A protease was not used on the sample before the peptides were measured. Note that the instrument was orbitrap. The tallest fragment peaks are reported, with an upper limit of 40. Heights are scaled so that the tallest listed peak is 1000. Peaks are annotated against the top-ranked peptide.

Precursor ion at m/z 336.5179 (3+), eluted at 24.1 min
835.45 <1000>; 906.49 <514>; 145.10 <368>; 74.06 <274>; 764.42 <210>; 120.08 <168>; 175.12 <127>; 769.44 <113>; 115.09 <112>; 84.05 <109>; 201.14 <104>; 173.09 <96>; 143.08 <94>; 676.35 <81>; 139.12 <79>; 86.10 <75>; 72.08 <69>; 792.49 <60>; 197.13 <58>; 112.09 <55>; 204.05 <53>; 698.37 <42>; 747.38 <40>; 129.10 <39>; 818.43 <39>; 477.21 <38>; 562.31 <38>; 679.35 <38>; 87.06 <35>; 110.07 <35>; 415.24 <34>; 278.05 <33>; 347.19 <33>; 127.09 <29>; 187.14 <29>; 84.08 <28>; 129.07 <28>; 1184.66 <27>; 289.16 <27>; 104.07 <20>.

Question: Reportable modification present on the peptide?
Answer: No, nothing to report.

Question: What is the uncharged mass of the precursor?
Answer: 1006.532 Da, found by subtracting 1.00728 from the m/z and multiplying the difference by 3.

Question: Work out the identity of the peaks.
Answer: 74.06 is a1; 87.06 is Imm-N; 112.09 is Imm-R-NH3; 115.09 is int AA-CO; 120.08 is Imm-F; 143.08 is int AA; 145.10 is a2; 173.09 is b2; 175.12 is y1; 347.19 is y5(2+); 415.24 is y3-NH3; 562.31 is y4-NH3; 676.35 is y5-NH3; 747.38 is y6-NH3; 764.42 is y6; 818.43 is y7-NH3; 835.45 is y7; 906.49 is y8

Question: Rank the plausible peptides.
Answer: TAAANFTRR
Conf.: firm

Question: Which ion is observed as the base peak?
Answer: The peak at m/z 835.45 belongs to y7, i.e. the last 7 residues (AANFTRR), charge 1+.

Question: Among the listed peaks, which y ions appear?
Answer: y1, y5, y6, y7 and y8.

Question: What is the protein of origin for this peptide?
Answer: Proteasome subunit beta type-2 (PSMB2, P49721), residues 78 to 86.

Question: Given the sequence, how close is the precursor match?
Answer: Using the theoretical m/z of 336.5176, one obtains an error of +1.0 ppm.